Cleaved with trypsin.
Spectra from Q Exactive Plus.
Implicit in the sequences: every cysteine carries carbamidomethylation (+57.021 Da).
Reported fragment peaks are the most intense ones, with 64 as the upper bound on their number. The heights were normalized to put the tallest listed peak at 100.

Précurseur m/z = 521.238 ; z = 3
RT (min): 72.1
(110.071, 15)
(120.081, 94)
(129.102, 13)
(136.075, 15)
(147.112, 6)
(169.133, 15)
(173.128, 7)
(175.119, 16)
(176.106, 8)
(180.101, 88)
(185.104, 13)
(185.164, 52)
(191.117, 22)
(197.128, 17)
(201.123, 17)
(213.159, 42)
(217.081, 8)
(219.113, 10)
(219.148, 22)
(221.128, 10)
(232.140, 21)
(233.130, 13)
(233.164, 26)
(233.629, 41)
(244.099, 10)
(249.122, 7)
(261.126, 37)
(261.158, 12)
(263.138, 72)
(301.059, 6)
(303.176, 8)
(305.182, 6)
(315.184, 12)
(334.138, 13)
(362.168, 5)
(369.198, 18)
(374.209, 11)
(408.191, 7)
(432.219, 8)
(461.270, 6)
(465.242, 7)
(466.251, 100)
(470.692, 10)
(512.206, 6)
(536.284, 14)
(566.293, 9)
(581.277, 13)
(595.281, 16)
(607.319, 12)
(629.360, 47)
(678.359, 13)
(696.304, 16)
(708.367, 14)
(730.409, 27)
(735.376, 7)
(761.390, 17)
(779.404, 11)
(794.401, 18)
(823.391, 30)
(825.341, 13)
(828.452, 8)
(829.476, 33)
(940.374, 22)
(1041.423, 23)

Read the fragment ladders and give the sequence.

Precursor neutral mass is 1560.692 Da (m/z 521.238, charge state 3+).

From a start of water plus a proton (19.018), the y ions read from the C-terminal end:
y1 175.119: +156.101 = R
y2 232.140: +57.021 = G
y3 369.198: +137.058 = H
y4 466.251: +97.053 = P
y5 581.277: +115.026 = D
y6 696.304: +115.027 = D
y7 825.341: +129.037 = E
y8 940.374: +115.033 = perhaps D
y9 1041.423: +101.049 = T
End of the y ladder to MH+: 520.28 = an unread stretch

Series: b; read from: N-terminus; start: a proton (1.007):
b2 261.126: +260.119 = a gap that fits L/I + M(+15.99), or P + Y (order open)
b3 374.209: +113.083 = L/I

Given the precursor mass, the b ion at 374.209 and the y ion at 1041.423 break bonds that are 147.07 apart: F

Putting the steps together: <gap 260.119>LFT<gap 115.033>EDDPHGR. This is not a full sequence. Leu and Ile weigh the same, so both are written L.

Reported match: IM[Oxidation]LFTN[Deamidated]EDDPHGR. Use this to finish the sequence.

IM[Oxidation] weighs 260.119, for the gap of 260.119.
N[Deamidated] weighs 115.027, for the gap of 115.033.
Its calculated mass is 1560.688 Da, and the precursor gives 1560.692.

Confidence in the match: near certain, 99%
Ions assigned:
  175.119 y1
  232.140 y2
  369.198 y3
  185.104 y3++
  466.251 y4
  233.629 y4++
  581.277 y5
  696.304 y6
  825.341 y7
  940.374 y8
  470.692 y8++
  1041.423 y9
  261.126 b2
  374.209 b3
  512.206 y9-H2O++
  197.128 b2-CH4SO
  233.130 a2
  408.191 M[Oxidation]LF internal
  110.071 Imm-H
  120.081 Imm-F